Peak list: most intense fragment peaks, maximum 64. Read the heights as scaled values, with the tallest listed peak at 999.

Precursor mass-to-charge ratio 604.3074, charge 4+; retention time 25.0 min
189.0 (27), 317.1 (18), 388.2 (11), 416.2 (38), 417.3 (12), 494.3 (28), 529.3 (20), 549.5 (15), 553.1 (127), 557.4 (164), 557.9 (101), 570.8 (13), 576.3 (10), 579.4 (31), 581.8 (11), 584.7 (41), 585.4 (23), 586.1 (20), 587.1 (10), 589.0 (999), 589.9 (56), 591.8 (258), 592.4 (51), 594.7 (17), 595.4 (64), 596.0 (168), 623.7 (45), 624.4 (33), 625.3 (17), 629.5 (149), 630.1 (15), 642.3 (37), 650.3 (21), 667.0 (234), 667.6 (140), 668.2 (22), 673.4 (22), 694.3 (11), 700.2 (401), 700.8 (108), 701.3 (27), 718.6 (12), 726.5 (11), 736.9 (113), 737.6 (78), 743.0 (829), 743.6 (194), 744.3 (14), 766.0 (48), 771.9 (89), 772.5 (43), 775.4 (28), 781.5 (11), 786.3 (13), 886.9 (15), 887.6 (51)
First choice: TSQVLLPSKDVMQGTDEHVVCK
Posterior probability: 99%
Modifications: none; Share of listed intensity explained: 44%; Taxon: Homo sapiens; Measured neutral mass: 2413.200 Da; Order not fixed by the main ion series: P7-D10, V11-Q13, G14-E17, H18-K22
Annotation: b(2) = 189.0; b(4) = 416.2; b(4) isotope = 417.3; y(9) 2+ = 494.3; b(5) = 529.3; y(5) = 585.4; y(16) 3+ = 591.8; y(17) 3+ = 629.5; b(6) = 642.3; y(18) 3+ = 667.0; y(12) 2+ = 673.4; y(19) 3+ = 700.2; y(20)-H2O 3+ = 736.9; b(14) 2+ or y(20) 3+ = 743.0; y(21) 3+ = 771.9

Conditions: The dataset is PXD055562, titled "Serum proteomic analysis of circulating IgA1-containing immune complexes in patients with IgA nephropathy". The sample was obtained from Homo sapiens. Proteins were cut into peptides with trypsin. For these measurements the instrument was LTQ Orbitrap Velos. Fragment tolerance: 0.5 m/z.